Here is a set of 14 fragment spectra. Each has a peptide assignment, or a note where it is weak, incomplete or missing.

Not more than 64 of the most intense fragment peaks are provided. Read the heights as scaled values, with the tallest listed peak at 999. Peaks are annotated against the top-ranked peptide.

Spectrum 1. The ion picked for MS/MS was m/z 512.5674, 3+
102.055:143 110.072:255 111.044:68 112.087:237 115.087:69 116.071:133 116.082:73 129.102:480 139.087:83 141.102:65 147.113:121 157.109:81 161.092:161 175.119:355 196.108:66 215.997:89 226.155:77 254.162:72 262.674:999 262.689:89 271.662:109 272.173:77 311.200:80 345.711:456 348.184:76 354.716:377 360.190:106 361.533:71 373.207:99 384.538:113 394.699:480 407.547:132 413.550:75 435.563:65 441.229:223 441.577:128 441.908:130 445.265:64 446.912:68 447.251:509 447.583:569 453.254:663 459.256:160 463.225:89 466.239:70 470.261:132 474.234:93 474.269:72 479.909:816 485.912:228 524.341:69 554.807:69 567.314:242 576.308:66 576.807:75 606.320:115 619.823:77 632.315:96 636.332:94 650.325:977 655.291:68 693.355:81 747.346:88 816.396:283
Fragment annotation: immonium R-17 = 112.09; y1-18 = 157.11; y1 = 175.12; b4-98^2 = 262.67; b5-98^2 = 311.20; b5^2 = 360.19; b6-98^2 = 394.70; y3 = 466.24; precursor-98^3 = 479.91; b4-98 = 524.34; y5-18 = 632.32; y5 = 650.33; y7-98 = 816.40
Matches:
1. RKRT(+79.97)PS(+79.97)PSYQR (highly likely)
PTMs: phosphorylation on T4 and phosphorylation on S6; Error: -0.2 ppm

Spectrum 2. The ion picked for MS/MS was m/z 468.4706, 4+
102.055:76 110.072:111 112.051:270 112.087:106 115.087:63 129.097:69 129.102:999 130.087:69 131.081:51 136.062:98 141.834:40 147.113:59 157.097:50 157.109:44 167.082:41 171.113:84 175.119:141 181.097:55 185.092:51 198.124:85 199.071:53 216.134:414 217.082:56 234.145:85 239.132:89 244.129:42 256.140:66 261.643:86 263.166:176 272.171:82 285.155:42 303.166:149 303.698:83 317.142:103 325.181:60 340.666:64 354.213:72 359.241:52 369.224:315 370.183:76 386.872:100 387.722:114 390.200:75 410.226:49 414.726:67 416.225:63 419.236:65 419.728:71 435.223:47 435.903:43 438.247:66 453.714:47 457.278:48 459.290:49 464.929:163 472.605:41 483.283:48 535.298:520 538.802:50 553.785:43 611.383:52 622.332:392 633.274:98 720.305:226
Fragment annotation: no assignments
Matches: no confident match

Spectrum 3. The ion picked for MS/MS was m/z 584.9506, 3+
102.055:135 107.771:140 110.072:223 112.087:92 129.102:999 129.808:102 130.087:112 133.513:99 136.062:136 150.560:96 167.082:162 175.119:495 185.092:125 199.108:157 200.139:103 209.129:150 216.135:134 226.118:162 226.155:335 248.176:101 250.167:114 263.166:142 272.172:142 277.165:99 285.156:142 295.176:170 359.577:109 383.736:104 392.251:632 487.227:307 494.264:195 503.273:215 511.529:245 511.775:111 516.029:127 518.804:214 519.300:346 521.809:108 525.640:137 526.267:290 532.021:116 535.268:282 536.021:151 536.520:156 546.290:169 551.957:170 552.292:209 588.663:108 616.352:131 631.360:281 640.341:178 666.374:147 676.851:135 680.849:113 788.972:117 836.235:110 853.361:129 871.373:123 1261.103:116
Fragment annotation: no assignments
Matches: unassigned

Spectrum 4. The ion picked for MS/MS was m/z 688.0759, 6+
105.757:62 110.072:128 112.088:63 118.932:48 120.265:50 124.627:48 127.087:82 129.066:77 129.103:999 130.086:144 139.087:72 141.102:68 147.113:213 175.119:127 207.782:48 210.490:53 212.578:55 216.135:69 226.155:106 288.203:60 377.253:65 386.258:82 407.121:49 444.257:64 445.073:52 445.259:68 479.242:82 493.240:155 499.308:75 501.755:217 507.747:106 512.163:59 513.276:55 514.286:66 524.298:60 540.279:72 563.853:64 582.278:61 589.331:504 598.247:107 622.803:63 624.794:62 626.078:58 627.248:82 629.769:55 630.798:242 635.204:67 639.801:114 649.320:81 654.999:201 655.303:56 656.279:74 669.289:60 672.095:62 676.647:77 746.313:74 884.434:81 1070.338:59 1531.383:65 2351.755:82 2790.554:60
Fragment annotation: no assignments
Matches: unassigned

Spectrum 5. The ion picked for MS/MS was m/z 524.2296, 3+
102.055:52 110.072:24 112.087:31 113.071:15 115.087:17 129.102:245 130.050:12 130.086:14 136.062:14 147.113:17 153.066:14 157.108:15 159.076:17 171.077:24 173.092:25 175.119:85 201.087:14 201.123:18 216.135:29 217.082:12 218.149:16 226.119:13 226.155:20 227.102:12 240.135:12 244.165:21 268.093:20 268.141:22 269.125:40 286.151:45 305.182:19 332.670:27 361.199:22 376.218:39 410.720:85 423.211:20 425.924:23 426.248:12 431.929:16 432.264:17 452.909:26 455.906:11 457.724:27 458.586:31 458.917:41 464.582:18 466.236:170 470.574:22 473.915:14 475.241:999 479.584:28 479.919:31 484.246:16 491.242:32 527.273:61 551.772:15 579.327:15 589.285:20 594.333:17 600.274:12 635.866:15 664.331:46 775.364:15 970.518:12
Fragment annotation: no assignments
Matches: unassigned

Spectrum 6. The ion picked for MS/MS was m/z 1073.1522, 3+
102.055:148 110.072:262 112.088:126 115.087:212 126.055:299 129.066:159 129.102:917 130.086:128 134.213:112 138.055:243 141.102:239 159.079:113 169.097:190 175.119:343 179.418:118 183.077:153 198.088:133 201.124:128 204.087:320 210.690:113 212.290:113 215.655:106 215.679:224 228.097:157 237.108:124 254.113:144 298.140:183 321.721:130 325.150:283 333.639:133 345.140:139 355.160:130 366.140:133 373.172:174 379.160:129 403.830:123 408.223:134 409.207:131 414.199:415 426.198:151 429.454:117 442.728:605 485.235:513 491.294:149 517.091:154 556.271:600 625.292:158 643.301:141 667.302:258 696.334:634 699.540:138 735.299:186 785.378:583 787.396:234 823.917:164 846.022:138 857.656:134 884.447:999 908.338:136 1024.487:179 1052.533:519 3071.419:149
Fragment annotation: no assignments
Matches: none found

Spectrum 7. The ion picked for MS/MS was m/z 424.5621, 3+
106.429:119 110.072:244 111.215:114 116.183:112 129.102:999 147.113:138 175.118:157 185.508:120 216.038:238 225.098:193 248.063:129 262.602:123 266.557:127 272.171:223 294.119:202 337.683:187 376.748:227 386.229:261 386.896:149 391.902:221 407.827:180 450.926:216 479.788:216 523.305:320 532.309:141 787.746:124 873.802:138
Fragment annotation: no assignments
Matches: no reliable match

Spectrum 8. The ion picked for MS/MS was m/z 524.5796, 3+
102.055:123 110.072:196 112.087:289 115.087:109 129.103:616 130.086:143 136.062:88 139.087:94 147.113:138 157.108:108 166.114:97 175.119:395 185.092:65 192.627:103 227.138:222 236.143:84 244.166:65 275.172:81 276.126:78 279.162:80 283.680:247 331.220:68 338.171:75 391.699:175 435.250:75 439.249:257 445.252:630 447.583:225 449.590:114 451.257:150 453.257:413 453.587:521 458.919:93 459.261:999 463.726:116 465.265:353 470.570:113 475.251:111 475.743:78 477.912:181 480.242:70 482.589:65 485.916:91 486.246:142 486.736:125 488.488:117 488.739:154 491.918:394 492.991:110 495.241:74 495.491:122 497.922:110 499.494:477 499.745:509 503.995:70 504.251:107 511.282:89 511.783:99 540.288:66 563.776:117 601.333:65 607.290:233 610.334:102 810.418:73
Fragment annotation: immonium E = 102.06; immonium R-17 = 112.09; y1-18 = 157.11; y2^2 = 166.11; y1 = 175.12; b3^2 = 192.63; b4-98^2 = 227.14; b4^2 = 276.13; y4^2 = 279.16; b5-98^2 = 283.68; y2 = 331.22; precursor-98^3 = 491.92; y4-17 = 540.29; y7-98 = 810.42
Matches:
1. RARS(+79.97)LPSS(+79.97)PERR (more likely than not)
2. RARS(+79.97)LPS(+79.97)SPERR (less likely)
Same sequence; the site is what is uncertain.

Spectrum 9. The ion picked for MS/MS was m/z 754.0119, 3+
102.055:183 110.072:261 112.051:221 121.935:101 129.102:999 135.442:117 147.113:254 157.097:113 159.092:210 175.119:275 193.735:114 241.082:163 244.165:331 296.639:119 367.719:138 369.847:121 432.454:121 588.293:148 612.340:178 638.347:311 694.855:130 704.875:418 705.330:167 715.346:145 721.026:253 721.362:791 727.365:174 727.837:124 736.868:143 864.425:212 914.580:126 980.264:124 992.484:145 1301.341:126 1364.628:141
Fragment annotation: no assignments
Matches: unidentified

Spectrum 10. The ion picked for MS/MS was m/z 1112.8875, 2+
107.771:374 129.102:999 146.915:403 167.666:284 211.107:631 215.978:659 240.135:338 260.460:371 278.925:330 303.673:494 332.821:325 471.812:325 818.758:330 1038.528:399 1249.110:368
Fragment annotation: no assignments
Matches: none found

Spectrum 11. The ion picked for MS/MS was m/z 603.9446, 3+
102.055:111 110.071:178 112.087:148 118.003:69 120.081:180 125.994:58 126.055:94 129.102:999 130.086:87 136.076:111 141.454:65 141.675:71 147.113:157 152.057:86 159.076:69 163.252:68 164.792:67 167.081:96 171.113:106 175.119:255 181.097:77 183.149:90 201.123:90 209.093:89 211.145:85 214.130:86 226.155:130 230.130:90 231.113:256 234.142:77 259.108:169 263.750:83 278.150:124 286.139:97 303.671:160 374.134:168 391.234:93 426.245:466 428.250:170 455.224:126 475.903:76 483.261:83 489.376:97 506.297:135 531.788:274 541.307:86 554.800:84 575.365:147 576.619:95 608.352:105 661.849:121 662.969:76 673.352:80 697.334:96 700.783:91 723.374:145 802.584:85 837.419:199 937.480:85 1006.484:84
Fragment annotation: no assignments
Matches: unknown

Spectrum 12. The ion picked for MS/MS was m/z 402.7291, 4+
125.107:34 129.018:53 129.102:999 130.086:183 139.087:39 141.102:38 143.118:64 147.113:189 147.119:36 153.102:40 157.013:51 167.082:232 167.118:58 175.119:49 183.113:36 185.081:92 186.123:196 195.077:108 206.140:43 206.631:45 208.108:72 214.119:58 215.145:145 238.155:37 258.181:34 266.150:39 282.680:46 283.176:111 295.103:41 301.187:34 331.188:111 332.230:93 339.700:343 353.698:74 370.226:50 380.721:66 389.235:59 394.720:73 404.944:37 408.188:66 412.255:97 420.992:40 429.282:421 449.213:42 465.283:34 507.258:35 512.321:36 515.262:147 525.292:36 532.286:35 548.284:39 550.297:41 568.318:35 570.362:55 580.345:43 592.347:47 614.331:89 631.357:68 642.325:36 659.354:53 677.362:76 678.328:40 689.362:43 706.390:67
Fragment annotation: no assignments
Matches: no confident match

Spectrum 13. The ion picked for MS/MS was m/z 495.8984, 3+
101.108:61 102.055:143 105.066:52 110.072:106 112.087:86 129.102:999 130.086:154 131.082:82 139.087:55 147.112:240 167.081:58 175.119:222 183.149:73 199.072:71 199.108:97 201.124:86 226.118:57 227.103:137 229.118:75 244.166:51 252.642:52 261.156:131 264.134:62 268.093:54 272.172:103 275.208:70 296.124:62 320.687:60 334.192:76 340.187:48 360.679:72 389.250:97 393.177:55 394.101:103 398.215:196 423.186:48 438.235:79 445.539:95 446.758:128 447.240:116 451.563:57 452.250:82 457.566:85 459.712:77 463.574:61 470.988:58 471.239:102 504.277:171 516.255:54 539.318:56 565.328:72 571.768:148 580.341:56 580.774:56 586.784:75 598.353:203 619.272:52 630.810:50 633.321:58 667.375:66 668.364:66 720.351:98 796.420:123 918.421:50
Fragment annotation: no assignments
Matches: none found

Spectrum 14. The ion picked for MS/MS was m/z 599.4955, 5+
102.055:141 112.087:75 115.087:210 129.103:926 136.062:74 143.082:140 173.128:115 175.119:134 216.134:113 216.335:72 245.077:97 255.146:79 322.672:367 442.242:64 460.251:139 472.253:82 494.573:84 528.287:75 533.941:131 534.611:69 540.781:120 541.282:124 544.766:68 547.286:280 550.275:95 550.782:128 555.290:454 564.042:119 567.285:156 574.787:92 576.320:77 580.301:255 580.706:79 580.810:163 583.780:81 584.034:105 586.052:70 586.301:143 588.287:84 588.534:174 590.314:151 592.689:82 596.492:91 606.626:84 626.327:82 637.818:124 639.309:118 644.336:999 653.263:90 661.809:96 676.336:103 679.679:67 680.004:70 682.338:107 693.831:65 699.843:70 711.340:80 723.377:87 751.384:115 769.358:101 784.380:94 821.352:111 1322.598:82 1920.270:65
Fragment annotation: no assignments
Matches: no peptide assigned

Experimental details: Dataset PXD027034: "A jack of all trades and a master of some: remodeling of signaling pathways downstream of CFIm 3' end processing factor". The sample derives from Homo sapiens. The mass spectrometer was Q Exactive HF.